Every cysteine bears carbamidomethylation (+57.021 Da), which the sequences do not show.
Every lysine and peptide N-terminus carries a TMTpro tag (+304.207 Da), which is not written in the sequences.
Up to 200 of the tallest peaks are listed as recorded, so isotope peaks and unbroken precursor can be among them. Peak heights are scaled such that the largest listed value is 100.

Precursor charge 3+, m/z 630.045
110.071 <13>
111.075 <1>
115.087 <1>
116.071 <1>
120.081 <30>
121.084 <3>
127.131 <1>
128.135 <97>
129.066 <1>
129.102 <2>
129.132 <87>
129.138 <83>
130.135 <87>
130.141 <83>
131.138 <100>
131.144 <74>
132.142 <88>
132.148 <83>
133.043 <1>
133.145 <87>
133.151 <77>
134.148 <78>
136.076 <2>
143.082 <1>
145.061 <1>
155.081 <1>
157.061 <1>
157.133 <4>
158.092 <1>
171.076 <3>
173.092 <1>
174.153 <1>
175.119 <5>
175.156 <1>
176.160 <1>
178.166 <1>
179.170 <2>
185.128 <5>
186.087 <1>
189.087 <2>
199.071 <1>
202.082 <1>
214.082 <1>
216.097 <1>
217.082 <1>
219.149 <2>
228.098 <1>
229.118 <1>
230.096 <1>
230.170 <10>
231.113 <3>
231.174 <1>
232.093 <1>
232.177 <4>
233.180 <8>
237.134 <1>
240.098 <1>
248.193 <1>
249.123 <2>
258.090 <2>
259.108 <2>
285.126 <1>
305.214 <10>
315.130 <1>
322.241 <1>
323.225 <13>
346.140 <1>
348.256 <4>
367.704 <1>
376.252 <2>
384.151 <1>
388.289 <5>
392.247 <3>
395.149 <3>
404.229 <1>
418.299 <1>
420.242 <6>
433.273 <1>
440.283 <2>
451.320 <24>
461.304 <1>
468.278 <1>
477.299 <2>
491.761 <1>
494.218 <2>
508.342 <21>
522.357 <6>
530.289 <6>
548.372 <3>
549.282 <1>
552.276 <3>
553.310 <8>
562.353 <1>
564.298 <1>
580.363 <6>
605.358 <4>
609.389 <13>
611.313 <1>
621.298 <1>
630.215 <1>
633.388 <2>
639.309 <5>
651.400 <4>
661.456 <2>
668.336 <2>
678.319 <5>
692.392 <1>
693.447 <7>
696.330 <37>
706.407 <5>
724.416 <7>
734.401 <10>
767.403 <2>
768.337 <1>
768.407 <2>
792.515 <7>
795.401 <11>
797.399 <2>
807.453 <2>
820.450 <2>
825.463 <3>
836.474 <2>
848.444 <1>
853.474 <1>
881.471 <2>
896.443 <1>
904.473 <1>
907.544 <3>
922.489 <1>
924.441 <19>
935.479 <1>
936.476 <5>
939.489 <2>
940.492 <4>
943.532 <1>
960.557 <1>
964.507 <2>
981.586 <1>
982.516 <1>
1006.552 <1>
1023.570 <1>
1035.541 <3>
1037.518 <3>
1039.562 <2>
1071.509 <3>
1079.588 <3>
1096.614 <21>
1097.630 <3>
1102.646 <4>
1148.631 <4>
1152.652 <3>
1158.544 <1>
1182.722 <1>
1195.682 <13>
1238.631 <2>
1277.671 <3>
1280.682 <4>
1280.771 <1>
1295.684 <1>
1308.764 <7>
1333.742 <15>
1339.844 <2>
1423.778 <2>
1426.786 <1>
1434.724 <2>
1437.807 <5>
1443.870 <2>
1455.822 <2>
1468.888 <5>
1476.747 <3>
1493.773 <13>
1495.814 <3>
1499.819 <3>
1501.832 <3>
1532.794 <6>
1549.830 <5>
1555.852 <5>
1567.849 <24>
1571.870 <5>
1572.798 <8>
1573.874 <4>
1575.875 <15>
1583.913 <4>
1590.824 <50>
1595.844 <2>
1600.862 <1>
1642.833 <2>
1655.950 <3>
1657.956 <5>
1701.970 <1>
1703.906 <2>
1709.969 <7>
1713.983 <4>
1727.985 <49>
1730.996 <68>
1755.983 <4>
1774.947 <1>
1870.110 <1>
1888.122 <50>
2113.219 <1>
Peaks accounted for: 127.131 tag reporter, 128.135 tag reporter, 129.132 tag reporter, 129.138 tag reporter, 130.135 tag reporter, 130.141 tag reporter, 131.138 tag reporter, 131.144 tag reporter, 132.142 tag reporter, 132.148 tag reporter, 133.145 tag reporter, 133.151 tag reporter, 134.148 tag reporter, 305.214 intact tag, 392.247 a1, 420.242 b1, 451.320 y1, 549.282 b2, 562.353 y2-H2O, 580.363 y2, 693.447 y3, 792.515 y4, 907.544 y5, 981.586 b3, 1079.588 b4-NH3, 1096.614 b4, 1195.682 b5, 1280.771 a6, 1308.764 b6, 1339.844 y6, 1437.807 b7, 1468.888 y7, 1888.122 precursor
Plausible peptides:
1. DEKDVLEK | 0.90
Mods: only the fixed ones
Chemical formula: C65[13C]21H145N13[15N]6O26
Explained intensity: 61%
Bonds covered: 7 of 7
Precursor neutral mass: 1887.113 Da
Order not fixed by the main ion series: none

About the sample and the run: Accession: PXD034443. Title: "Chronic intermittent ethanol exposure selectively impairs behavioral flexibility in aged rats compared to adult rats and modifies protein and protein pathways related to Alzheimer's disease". The sample was obtained from Rattus norvegicus. Sample details: material: hippocampus; time: aged (70 weeks old at start); tmt mix: ethanol gavage and water gavage rats; fraction: 20. The protease here was trypsin. Instrument = Q Exactive HF.